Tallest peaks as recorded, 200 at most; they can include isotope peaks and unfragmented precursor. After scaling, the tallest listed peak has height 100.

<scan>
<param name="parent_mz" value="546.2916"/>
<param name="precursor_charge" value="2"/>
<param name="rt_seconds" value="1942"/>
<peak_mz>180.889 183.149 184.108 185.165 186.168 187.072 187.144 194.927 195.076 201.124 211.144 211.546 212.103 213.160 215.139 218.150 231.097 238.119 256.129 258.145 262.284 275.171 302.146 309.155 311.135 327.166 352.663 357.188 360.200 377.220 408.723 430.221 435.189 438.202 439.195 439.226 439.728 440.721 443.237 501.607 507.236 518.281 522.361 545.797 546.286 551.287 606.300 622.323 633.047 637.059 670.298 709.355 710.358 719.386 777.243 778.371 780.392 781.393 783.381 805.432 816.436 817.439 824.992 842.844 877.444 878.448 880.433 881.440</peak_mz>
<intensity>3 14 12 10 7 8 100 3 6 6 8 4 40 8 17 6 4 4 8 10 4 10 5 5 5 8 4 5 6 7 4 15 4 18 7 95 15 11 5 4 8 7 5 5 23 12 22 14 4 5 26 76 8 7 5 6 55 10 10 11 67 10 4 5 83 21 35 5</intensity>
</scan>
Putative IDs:
1) TLPASALM(diox)QK | high
Mods: dioxidation on M8 | Elemental formula: C46H82N12O16S | Bonds covered: 7 of 9 | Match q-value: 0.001 | Protein match: CBS domain protein (CT2044, Q8KAV7) | Position in protein: 9-18 | Species: Chlorobaculum tepidum | Neutral mass: 1090.569 Da
Ion assignments: 275.171 [y2] | 438.202 [y3] | 551.287 [y4] | 622.323 [y5] | 709.355 [y6] | 780.392 [y7] | 877.444 [y8] | 439.226 [y8 2+] | 215.139 [b2] | 258.145 [y2-NH3] | 430.221 [y8-H2O 2+] | 187.144 [a2] | 183.149 [int. LP-CO] | 211.144 [int. LP] | 238.119 [int. PAS-H2O] | 256.129 [int. PAS] | 327.166 [int. PASA] | 435.189 [int. SALM(diox)] | 439.728 [y8 2+ isotope] | 710.358 [y6 isotope] | 781.393 [y7 isotope] | 878.448 [y8 isotope]

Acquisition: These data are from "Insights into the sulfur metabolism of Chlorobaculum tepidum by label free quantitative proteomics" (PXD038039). The analysed material came from Chlorobaculum tepidum TLS. The sample: material: extracellular sulfur globules; time: 20 hours post incubation. For digestion, trypsin was used. Fragmentation type: HCD.